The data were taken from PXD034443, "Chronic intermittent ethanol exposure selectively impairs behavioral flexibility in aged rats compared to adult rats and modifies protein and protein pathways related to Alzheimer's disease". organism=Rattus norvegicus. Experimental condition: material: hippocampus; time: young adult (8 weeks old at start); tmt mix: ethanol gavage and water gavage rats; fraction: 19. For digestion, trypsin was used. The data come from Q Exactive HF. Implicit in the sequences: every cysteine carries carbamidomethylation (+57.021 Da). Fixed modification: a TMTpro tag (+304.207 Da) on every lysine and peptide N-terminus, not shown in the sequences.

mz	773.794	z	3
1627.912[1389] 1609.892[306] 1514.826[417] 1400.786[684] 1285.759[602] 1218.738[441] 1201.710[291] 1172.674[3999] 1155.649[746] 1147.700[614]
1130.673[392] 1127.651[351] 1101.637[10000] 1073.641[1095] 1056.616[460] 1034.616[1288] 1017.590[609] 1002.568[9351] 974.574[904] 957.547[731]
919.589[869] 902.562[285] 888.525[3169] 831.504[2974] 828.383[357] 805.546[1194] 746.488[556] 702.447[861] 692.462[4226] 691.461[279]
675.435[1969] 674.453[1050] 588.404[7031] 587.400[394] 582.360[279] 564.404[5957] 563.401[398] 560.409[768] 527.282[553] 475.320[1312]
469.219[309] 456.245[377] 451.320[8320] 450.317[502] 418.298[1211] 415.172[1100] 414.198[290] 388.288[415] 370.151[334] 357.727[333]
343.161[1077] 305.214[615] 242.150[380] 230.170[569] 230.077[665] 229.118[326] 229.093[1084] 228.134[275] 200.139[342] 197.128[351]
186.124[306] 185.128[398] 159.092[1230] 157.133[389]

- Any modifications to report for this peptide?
  Modifications to report: none.

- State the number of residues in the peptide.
  It contains 16 residues.

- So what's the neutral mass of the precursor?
  Subtract 1.00728 from the m/z and multiply the result by 3: 2318.360 Da.

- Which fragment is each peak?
  m/z 451.320: y1
m/z 564.404: y2
m/z 692.462: y3
m/z 805.546: y4
m/z 919.589: y5
m/z 1034.616: y6
m/z 1147.700: y7
m/z 1218.738: y8
m/z 418.298: b1
m/z 475.320: b2
m/z 588.404: b3
m/z 831.504: b5
m/z 888.525: b6
m/z 1002.568: b7
m/z 1101.637: b8
m/z 1172.674: b9
m/z 1285.759: b10
m/z 1400.786: b11
m/z 1514.826: b12
m/z 1627.912: b13
m/z 674.453: y3-H2O
m/z 675.435: y3-NH3
m/z 902.562: y5-NH3
m/z 1017.590: y6-NH3
m/z 1130.673: y7-NH3
m/z 1201.710: y8-NH3
m/z 1155.649: b9-NH3
m/z 1609.892: b13-H2O
m/z 560.409: a3
m/z 974.574: a7
m/z 1073.641: a8
m/z 157.133: internal-AL-CO
m/z 185.128: internal-AL
m/z 200.139: internal-NL-CO
m/z 228.134: internal-NL
m/z 229.093: internal-GGN
m/z 229.118: internal-LD
m/z 230.077: internal-DN
m/z 242.150: internal-LQ
m/z 343.161: internal-LDN
m/z 414.198: internal-ALDN
m/z 415.172: internal-WGGN
m/z 456.245: internal-LDNL
m/z 159.092: immonium W
m/z 305.214: intact tag

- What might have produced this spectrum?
  1. LGIWGGNVALDNLQIK (0.99)